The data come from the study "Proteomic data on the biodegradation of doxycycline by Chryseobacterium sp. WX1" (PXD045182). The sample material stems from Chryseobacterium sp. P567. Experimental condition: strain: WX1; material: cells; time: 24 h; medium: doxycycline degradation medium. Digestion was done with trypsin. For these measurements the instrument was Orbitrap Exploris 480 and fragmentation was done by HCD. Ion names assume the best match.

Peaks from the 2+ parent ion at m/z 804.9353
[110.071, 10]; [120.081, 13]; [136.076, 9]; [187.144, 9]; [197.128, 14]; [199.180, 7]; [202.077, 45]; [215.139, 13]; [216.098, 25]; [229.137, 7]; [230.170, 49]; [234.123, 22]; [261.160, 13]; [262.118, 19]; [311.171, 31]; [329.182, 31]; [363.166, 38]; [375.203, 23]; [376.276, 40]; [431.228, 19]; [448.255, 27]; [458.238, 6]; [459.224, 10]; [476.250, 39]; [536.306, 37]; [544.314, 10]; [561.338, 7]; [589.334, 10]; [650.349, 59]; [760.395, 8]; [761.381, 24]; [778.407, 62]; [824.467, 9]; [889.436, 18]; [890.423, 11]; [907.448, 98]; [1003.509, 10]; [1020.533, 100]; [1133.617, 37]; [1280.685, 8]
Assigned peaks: {"120.081": "Imm-F", "187.144": "a2", "197.128": "b2-H2O", "215.139": "b2", "216.098": "internal TN", "230.170": "cleaved tag", "234.123": "internal NF-CO", "261.160": "internal FL", "262.118": "internal NF", "311.171": "b3-H2O", "329.182": "b3", "363.166": "internal TNF", "375.203": "internal NFL", "376.276": "y1", "448.255": "a4", "458.238": "b4-H2O", "459.224": "b4-NH3", "476.250": "b4", "536.306": "y2", "561.338": "a5", "589.334": "b5", "650.349": "y3", "760.395": "y4-H2O", "761.381": "y4-NH3", "778.407": "y4", "889.436": "y5-H2O", "890.423": "y5-NH3", "907.448": "y5", "1003.509": "y6-NH3", "1020.533": "y6", "1133.617": "y7", "1280.685": "y8"}
Call: ITNFLLEQNC(cam)K(tmt) [secure, 99%]
Chemical formula: C68[13C]4H118N17[15N]O21S
Precursor error: +1.0 ppm
Bonds covered: 9 of 10
Order not fixed by the main ion series: I1-T2